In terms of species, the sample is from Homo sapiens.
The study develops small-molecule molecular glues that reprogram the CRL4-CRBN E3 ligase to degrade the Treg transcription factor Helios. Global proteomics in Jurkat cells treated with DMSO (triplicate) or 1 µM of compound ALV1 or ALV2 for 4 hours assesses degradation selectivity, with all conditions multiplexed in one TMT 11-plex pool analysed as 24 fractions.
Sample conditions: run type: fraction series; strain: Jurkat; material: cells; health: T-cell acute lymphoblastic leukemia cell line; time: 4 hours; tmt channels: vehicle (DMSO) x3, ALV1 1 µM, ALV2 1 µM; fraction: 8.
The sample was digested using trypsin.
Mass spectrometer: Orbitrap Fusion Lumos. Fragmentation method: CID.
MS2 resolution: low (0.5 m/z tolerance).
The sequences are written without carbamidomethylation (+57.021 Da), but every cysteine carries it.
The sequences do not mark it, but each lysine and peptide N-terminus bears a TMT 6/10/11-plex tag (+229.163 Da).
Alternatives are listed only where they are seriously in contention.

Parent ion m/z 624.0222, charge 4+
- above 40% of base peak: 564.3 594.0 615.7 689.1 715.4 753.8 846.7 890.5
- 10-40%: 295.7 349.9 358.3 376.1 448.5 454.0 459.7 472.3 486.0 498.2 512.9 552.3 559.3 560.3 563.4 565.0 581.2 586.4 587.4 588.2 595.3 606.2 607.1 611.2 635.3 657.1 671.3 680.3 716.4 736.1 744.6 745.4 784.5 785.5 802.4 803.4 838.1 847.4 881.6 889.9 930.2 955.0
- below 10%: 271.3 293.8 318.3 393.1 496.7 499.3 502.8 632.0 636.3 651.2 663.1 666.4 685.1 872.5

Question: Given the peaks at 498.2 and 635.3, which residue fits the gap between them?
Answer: They sit 137.1 apart, and that matches histidine (H) (residue mass 137.1).

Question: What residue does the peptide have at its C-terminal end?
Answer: Arginine [R].

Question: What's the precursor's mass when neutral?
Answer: 2492.060 Da, from (m/z − 1.00728) × 4.

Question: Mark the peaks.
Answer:
y3 +CYR 498.2
y4 +H 635.3
y4^2+ 318.3
y7^2+ +TCQ 512.9
y8^2+ +T 563.4
y9^2+ +H 632.0
y10^2+ +N 689.1
y12^2+ +WE 846.7
y13^2+ +S 889.9
y13^3+ 594.0
b1 +Q 358.3
b2 +N 472.3
b3 +N 586.4
b3^2+ 293.8
b4 +E 715.4
b5 +S 802.4
b9^2+ 685.1
b13^2+ 930.2
y3 13C 499.3
b3 13C 587.4
b4 13C 716.4
b5 13C 803.4

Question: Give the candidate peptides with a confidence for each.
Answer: QNNESWENHTTCQHCYR
How sure: 99%

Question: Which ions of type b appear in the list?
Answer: b1, b2, b3, b4, b5, b9 and b13.

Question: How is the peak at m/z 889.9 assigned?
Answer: The annotation at m/z 889.9 is y13^2+, which stands for the last 13 residues (SWENHTTCQHCYR), charge 2+.